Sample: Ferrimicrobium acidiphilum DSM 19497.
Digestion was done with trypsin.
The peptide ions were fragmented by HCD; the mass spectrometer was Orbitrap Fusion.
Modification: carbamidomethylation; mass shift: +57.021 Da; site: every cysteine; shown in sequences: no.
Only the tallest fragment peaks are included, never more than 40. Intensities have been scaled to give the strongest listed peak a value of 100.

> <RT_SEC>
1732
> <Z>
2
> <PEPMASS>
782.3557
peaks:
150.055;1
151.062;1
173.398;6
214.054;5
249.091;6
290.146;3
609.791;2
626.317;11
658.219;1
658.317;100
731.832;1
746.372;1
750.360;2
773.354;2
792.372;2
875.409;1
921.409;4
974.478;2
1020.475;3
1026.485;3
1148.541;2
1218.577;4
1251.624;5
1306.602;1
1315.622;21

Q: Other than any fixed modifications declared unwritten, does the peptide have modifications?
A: Yes. On the peptide: oxidation on M2 and oxidation on M5.

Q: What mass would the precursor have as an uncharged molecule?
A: M = (m/z − 1.00728) × 2 = 1562.697 Da.

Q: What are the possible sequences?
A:
- TM[Oxidation]PPM[Oxidation]VEVELDDR 99%

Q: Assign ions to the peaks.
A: 249.091: b2, 290.146: y2, 609.791: y10^2, 626.317: y11-64^2, 658.317: y11^2, 731.832: y12^2, 746.372: y6, 750.360: precursor-64^2, 773.354: precursor-18^2, 875.409: y7, 974.478: y8, 1218.577: y10, 1251.624: y11-64, 1315.622: y11

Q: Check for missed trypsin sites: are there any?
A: No.

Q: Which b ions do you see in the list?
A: b2.